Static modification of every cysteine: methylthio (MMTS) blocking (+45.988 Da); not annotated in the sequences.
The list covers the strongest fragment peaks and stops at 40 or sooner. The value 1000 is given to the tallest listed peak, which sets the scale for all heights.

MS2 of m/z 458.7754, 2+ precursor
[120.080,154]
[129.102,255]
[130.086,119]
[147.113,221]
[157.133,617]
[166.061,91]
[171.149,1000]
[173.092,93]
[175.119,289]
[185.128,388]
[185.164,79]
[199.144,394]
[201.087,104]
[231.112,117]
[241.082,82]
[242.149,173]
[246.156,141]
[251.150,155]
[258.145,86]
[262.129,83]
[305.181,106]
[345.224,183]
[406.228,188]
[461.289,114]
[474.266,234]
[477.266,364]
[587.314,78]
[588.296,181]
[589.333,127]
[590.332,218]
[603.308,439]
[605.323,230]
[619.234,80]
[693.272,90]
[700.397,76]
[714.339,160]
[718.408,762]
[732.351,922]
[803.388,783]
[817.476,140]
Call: VVLQATGTK, high
Mods: none; Monoisotopic mass: 915.5389 Da; Precursor mass error: -2.9 ppm; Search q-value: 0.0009; Protein match: non-specific serine/threonine protein kinase (Mp_4g01600, A0AAF6B583); Measured neutral mass: 915.536 Da
Marked peaks:
- y1 +K, 147.113
- y3 +GT, 305.181
- y4 +T, 406.228
- y5 +A, 477.266
- y6 +Q, 605.323
- y7 +L, 718.408
- y8 +V, 817.476
- b2 +VV, 199.144
- y1-H2O, 129.102
- y1-NH3, 130.086
- y6-H2O, 587.314
- y6-NH3, 588.296
- y7-H2O, 700.397
- a2, 171.149
Further peaks fit a co-eluting peptide: LAEEEVAR (2+), giving y1 175.119, b2 185.128, y2 246.156, y3 345.224, y4 474.266, y5 603.308, y6 732.351, y7 803.388

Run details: Sample from Marchantia polymorpha. Enzyme used for proteolysis: trypsin. Which instrument and fragmentation? Orbitrap Exploris 480 and HCD.